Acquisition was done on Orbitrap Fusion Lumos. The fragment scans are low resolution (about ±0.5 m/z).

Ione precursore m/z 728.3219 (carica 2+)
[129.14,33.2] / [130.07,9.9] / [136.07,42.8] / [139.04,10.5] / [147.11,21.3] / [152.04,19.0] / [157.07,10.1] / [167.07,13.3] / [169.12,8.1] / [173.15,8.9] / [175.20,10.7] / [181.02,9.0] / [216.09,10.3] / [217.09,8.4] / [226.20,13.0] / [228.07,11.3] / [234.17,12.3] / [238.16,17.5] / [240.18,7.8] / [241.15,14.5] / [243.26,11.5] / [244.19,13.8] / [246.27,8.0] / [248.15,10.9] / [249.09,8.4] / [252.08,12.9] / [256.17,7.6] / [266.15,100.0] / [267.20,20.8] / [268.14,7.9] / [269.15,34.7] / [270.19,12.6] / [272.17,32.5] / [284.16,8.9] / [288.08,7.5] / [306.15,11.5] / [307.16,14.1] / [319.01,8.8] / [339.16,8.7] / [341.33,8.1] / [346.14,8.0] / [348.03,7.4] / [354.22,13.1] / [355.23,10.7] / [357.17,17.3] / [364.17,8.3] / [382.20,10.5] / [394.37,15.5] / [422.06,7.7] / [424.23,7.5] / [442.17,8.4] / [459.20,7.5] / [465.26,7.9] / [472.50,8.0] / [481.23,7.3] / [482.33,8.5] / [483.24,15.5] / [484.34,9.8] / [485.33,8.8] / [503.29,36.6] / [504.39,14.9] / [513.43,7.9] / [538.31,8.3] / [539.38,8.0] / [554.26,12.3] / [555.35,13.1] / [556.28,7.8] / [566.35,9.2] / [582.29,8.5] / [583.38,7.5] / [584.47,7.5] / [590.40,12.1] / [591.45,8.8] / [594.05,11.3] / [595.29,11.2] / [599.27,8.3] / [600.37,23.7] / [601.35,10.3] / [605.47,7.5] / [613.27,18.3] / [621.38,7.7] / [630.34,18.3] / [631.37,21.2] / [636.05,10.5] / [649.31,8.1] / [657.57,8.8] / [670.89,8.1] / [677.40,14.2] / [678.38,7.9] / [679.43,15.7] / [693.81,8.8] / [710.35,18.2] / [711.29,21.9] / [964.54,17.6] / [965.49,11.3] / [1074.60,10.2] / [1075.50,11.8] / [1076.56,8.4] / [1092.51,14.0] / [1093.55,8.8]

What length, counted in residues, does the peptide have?
14 residues long.

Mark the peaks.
{"147.11": "y1 +K", "234.17": "y2 +S", "503.29": "y5 +PTA", "590.40": "y6 +S", "677.40": "y7 +S", "964.54": "y10 +SAE", "1092.51": "y11 +Q", "364.17": "b3 +S(ph)PV", "129.14": "y1-18", "288.08": "y3-17", "167.07": "b2-98", "266.15": "b3-98", "346.14": "b3-18", "394.37": "b4-98", "481.23": "b5-98", "679.43": "parent-98(2+)", "504.39": "y5 iso1", "678.38": "y7 iso1", "965.49": "y10 iso1", "1093.55": "y11 iso1"}

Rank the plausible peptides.
S(ph)PVQSAESSPTASK, 99%

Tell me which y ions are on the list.
y1, y2, y5, y6, y7, y10 and y11.

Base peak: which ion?
mz=266.15; ion=b3-98; description=the first 3 residues (SPV), charge 1+ after loss of phosphoric acid